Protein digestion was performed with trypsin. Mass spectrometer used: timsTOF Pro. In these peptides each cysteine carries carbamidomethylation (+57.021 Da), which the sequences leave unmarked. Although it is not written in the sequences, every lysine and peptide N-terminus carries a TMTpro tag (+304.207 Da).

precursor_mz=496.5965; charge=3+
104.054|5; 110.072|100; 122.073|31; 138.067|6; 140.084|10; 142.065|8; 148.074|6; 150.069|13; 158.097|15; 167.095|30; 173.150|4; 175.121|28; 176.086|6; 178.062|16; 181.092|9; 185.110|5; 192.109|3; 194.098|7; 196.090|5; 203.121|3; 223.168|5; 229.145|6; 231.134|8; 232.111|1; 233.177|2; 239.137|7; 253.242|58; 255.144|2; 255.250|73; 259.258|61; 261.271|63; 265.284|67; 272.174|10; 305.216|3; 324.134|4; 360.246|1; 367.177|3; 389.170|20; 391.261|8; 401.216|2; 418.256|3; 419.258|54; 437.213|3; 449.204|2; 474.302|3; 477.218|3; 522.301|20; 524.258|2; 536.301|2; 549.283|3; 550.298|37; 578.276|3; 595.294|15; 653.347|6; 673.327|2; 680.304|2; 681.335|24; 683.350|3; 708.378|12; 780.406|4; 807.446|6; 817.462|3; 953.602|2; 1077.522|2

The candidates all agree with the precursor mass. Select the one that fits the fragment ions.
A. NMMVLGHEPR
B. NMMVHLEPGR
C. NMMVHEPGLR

Chosen: A (NMMVLGHEPR).

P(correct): 0.99
Annotated peaks: y1+ = 175.12 | y2+ = 272.17 | y3+ = 401.22 | y5+ = 595.29 | y6+ = 708.38 | y7+ = 807.45 | b1+ = 419.26 | b2+ = 550.30 | b3+ = 681.34 | b4+ = 780.41 | y2-NH3+ = 255.14 | a1+ = 391.26 | a2+ = 522.30 | a3+ = 653.35 | internal LGHE = 437.21 | M immonium = 104.05 | H immonium = 110.07 | cleaved tag = 305.22